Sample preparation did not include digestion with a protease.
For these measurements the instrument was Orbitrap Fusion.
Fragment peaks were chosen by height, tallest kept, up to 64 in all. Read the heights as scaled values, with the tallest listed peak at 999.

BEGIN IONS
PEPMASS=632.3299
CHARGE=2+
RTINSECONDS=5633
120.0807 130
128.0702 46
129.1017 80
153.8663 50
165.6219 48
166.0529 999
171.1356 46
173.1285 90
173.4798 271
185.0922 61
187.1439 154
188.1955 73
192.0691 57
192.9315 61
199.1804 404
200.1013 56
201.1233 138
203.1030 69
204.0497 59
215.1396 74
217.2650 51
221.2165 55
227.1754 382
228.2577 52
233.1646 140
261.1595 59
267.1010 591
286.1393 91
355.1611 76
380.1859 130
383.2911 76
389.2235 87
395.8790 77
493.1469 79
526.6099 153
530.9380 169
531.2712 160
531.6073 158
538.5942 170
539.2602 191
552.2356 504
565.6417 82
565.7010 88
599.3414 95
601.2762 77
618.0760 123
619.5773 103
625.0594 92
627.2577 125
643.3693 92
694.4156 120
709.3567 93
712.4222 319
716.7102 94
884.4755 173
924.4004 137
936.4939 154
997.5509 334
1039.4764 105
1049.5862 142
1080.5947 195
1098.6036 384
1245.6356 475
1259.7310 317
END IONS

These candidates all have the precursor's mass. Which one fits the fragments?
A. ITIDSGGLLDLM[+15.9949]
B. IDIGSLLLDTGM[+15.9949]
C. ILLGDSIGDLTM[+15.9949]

Select C (ILLGDSIGDLTM[+15.9949]).

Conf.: 99%
Ion assignments: 166.0529 [y1 +M[+15.9949]] | 267.1010 [y2 +T] | 380.1859 [y3 +L] | 552.2356 [y5 +GD] | 924.4004 [y9] | 227.1754 [b2 +IL] | 599.3414 [b6] | 712.4222 [b7 +I] | 884.4755 [b9 +GD] | 997.5509 [b10 +L] | 1098.6036 [b11 +T] | 203.1030 [y2-64] | 694.4156 [b7-18] | 1080.5947 [b11-18] | 199.1804 [a2] | 173.1285 [internal SI-28] | 187.1439 [internal LT-28] | 201.1233 [internal SI] | 215.1396 [internal LT] | 286.1393 [internal LGD]